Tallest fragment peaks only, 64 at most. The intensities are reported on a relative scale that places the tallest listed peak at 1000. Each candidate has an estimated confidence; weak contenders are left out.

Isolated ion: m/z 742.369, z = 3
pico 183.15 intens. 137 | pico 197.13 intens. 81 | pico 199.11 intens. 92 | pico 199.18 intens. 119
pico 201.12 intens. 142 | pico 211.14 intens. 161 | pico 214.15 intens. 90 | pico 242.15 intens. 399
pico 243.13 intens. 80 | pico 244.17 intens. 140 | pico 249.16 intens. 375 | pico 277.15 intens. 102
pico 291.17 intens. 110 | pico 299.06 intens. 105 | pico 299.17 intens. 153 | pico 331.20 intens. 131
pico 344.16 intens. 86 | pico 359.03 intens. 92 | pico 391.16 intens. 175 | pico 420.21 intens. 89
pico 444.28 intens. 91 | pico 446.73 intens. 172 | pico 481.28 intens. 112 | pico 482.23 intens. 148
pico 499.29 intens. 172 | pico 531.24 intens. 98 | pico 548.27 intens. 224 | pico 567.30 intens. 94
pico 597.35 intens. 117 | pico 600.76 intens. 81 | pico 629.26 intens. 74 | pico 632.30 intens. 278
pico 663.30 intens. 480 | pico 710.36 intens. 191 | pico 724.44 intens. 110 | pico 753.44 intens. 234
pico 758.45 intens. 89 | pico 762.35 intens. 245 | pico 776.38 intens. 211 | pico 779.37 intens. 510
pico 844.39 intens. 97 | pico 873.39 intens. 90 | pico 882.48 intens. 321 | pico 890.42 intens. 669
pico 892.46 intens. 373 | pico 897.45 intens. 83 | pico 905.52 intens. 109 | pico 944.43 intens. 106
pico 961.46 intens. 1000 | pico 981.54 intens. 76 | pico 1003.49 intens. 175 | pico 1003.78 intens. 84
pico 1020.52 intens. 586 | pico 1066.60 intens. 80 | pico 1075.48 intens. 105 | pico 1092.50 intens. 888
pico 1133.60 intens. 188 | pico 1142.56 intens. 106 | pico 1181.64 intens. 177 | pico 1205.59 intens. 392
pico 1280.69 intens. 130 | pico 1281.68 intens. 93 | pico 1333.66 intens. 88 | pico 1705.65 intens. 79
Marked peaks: 291.17 (y3) | 420.21 (y4) | 548.27 (y5) | 663.30 (y6) | 776.38 (y7) | 890.42 (y8) | 961.46 (y9) | 1092.50 (y10) | 1205.59 (y11) | 1333.66 (y12) | 242.15 (b2) | 632.30 (b5) | 779.37 (b6) | 892.46 (b7) | 1020.52 (b8) | 1133.60 (b9) | 531.24 (y5-NH3) | 873.39 (y8-NH3) | 944.43 (y9-NH3) | 1075.48 (y10-NH3) | 762.35 (b6-NH3) | 1003.49 (b8-NH3) | 214.15 (a2) | 299.17 (int. ANI) | 391.16 (int. FNE)
Ranked matches:
- LQFNEFIQIMANIDQEGSK (0.99)
Modified residues: none
Chemical formula: C98H153N25O32S
Monoisotopic mass: 2224.0834 Da
Intensity explained: 61%
Protein: Mediator of RNA polymerase II transcription subunit 3 (PGD1, P40356)
Residues: 45-63
Precursor neutral mass: 2224.085 Da
Stretches of unproven order: L1-Q2, F3-E5, G17-K19

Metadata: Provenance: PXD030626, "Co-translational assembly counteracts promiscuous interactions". The sample was obtained from Saccharomyces cerevisiae. The sample: material: affinity pull-down eluate. Peptides were produced with trypsin as the protease. For these measurements the instrument was Orbitrap Fusion Lumos. Where isotope peaks gave a fragment's charge, it was converted to its singly charged m/z.